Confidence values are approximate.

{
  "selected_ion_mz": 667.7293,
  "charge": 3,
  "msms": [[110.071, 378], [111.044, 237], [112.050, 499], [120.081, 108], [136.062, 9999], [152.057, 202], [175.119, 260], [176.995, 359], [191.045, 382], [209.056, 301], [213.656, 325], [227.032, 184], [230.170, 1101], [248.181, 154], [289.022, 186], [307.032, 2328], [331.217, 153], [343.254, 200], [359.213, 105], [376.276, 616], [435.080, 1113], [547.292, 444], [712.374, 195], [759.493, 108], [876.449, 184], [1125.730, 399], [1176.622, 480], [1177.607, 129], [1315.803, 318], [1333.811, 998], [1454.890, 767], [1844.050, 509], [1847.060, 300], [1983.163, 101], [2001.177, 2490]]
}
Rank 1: [+229.1629]-TTN[+0.9840]TVEPLRGNLVK[+229.1629]
Confidence in the match: more likely than not
Observed mass: 2000.166 Da
What each peak is: 376.276: y1, 759.493: y5, 1125.730: y8, 1454.890: y11, 331.217: b1, 547.292: b3, 876.449: b6, 2001.177: precursor, 230.170: tag ion

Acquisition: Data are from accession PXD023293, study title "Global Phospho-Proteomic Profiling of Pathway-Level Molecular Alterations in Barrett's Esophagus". Sample: Homo sapiens. The sample: material: esophageal biopsy; multiplexed: Barrett's esophagus, paired adjacent normal and non-Barrett's control biopsies. Protease: trypsin. Recorded on Q Exactive HF-X. Charge deconvolution was applied to those fragments whose charge was readable.